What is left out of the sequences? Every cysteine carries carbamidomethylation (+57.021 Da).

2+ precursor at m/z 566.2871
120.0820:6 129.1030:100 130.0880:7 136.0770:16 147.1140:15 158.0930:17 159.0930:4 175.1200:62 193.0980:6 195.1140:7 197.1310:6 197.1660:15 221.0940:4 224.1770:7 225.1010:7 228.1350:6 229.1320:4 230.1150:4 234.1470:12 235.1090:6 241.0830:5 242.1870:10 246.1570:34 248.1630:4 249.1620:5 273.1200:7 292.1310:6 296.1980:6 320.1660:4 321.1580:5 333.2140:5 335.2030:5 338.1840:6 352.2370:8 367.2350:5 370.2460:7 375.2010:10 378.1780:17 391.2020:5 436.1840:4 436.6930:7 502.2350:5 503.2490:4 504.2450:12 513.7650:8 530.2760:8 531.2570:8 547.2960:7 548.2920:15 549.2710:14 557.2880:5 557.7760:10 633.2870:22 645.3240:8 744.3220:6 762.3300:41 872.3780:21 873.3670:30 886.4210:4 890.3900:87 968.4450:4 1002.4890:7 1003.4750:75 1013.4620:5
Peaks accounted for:
175.1200	y1 +R
246.1570	y2 +A
375.2010	y3 +E
504.2450	y4 +E
633.2870	y5 +E
762.3300	y6 +E
890.3900	y7 +Q
1003.4750	y8 +L
242.1870	b2 +KL
370.2460	b3 +Q
886.4210	b7
158.0930	y1-NH3
229.1320	y2-NH3
744.3220	y6-H2O
872.3780	y7-H2O
873.3670	y7-NH3
436.6930	y7-H2O++
224.1770	b2-H2O
352.2370	b3-H2O
557.2880	precursor-H2O++
557.7760	precursor-NH3++
Putative peptide: KLQEEEEAR, high, 99%
Mods: none
Elemental formula: C46H78N14O19
Theoretical neutral mass: 1130.5568 Da
Matched intensity: 54%
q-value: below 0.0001
Order taken from the database: none

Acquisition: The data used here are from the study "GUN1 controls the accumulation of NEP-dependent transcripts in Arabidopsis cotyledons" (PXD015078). Organism: Arabidopsis thaliana. Soluble protein extracts from 6-day-old seedlings grown on plates with or without the plastid translation inhibitor lincomycin were analysed by DDA proteomics to find chloroplast transit peptide fragments. Wild type and gun1 mutants were compared; the runs here are wild type (Col-0) only. Conditions of this sample: strain: Col-0; genotype: wild type; material: seedlings (cotyledons); treatment: lincomycin; time: 6 days after sowing; extract: soluble protein fraction. Enzymatic digestion was performed using trypsin. What were the spectra measured on? Q Exactive.